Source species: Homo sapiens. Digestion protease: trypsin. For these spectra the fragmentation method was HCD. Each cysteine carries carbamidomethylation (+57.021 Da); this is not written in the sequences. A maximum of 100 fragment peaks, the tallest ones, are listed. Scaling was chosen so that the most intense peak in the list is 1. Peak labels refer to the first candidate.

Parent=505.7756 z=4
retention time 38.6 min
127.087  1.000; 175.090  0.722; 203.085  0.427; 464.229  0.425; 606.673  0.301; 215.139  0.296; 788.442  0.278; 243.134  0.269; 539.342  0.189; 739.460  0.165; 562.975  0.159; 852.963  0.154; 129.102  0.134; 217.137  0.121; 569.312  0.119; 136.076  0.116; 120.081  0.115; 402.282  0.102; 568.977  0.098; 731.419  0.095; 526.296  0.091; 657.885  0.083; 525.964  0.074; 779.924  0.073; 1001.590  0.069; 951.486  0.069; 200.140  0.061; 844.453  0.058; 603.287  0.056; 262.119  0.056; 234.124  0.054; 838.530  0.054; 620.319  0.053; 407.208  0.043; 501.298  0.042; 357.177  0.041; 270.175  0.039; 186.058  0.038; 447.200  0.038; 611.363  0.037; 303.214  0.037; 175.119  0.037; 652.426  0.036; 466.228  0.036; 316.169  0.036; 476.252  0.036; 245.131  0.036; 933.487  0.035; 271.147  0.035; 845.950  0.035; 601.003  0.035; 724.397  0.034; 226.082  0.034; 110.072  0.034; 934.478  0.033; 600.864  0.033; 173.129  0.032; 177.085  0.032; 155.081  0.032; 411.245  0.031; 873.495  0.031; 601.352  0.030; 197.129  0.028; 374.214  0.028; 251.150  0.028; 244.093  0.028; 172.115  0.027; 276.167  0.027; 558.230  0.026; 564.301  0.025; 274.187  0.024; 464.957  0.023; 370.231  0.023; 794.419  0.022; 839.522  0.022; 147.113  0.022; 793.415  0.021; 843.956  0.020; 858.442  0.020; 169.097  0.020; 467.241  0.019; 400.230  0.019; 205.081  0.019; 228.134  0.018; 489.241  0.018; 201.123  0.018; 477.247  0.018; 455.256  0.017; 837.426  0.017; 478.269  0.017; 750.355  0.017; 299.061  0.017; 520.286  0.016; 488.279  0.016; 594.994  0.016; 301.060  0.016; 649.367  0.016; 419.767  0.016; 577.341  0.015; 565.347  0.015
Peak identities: 147.113 -> y1, 303.214 -> y2, 402.282 -> y3, 539.342 -> y4, 270.175 -> y4++, 652.426 -> y5, 739.460 -> y6, 370.231 -> y6++, 838.530 -> y7, 419.767 -> y7++, 1001.590 -> y8, 501.298 -> y8++, 565.347 -> y9++, 600.864 -> y10++, 657.885 -> y11++, 731.419 -> y12++, 788.442 -> y13++, 525.964 -> y13+++, 852.963 -> y14++, 568.977 -> y14+++, 606.673 -> y15+++, 455.256 -> y15++++, 203.085 -> b2, 316.169 -> b3, 129.102 -> y1-H2O, 649.367 -> y11-NH3++, 779.924 -> y13-NH3++, 843.956 -> y14-H2O++, 844.453 -> y14-NH3++, 175.090 -> a2, 173.129 -> SL-CO internal, 200.140 -> AK internal, 201.123 -> SL internal, 215.139 -> IE-CO internal, 217.137 -> MI-CO internal, 226.082 -> EN-H2O internal, 234.124 -> NF-CO internal, 243.134 -> IE internal, 244.093 -> EN internal, 245.131 -> MI internal, 251.150 -> LH internal, 262.119 -> NF internal, 357.177 -> IEN internal, 447.200 -> NFNA internal, 477.247 -> NAKY internal, 478.269 -> KYVS internal, 110.072 -> imm(H), 120.081 -> imm(F), 136.076 -> imm(Y), 526.296 -> y13+++ M+1, 569.312 -> y14+++ M+1
Suggested sequence: AMIENFNAKYVSLHVRK
Certainty: 99%
Calculated monoisotopic mass: 2019.0724 Da
Precursor error: +0.4 ppm
Share of listed intensity explained: 64%
Backbone bonds with an ion: 15 of 16
Observed mass: 2019.073 Da